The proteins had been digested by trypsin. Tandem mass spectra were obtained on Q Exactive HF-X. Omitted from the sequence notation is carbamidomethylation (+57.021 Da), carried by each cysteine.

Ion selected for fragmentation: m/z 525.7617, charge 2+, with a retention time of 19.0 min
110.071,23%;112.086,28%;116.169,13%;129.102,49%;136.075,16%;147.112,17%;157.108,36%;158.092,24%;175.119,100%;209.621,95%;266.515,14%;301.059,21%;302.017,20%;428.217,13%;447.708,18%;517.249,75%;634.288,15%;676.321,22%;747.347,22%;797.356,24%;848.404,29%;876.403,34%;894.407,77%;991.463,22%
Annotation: 175.119 (y1), 894.407 (y8), 517.249 (p-NH3^2+), 157.108 (y1-H2O), 876.403 (b8), 848.404 (a8), 112.086 (immonium R-NH3), 797.356 (y7), 158.092 (y1-NH3), 676.321 (b6), 747.347 (b7), 447.708 (y8^2+), 136.075 (immonium Y), 634.288 (y6)
Assignment: RPYGAMAER
Certainty: 99%
Runners-up: none
Mods: none | Calculated monoisotopic mass: 1049.5076 Da | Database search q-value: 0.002 | Observed mass: 1049.509 Da | Stretches of unproven order: G4-M6